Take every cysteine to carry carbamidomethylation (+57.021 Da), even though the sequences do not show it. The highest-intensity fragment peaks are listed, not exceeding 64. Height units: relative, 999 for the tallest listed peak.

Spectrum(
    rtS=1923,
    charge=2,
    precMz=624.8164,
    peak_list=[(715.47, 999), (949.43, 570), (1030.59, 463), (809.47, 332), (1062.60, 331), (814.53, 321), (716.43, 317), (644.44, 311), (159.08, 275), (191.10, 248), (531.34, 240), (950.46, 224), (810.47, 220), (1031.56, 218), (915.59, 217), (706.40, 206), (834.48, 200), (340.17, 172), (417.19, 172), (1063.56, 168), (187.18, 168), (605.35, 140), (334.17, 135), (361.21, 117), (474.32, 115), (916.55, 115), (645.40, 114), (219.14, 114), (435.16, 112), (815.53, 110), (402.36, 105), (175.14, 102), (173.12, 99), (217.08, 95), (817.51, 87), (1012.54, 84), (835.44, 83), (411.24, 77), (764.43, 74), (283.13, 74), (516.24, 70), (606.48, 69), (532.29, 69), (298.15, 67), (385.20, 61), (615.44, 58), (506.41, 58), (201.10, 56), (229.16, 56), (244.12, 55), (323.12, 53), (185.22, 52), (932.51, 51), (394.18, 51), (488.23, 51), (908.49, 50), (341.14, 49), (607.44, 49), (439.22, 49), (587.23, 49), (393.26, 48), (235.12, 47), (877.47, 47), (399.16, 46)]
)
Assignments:
175.14	y1 +R
402.36	y3 +IN
531.34	y4 +E
644.44	y5 +I
715.47	y6 +A
814.53	y7 +V
915.59	y8 +T
1030.59	y9 +D
219.14	b2 +SM
334.17	b3 +D
435.16	b4 +T
605.35	b6 +VA
385.20	y3-NH3
1012.54	y9-H2O
201.10	b2-H2O
417.19	b4-H2O
516.24	b5-H2O
587.23	b6-H2O
191.10	a2
932.51	a9
532.29	y4 iso1
606.48	b6 iso1
645.40	y5 iso1
716.43	y6 iso1
815.53	y7 iso1
916.55	y8 iso1
1031.56	y9 iso1
Likeliest peptide: SMDTVAIEINR 0.99
Formula: C51H89N15O19S | Theoretical neutral mass: 1247.6180 Da | Precursor error: +0.2 ppm | Matched intensity: 53% | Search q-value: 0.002 | Residues whose order the peaks leave open: S1-M2, I9-N10

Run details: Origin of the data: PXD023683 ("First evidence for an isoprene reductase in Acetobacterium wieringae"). Sample conditions: organism: enrichment culture (Acetobacterium wieringae and Comamonas sp.); material: cells; medium: H2/bicarbonate minimal medium; treatment: isoprene; time: 10 days. Protease for the digest: trypsin. Run on Orbitrap Fusion Lumos, fragmented with HCD. The fragment scans are low resolution (about ±0.5 m/z).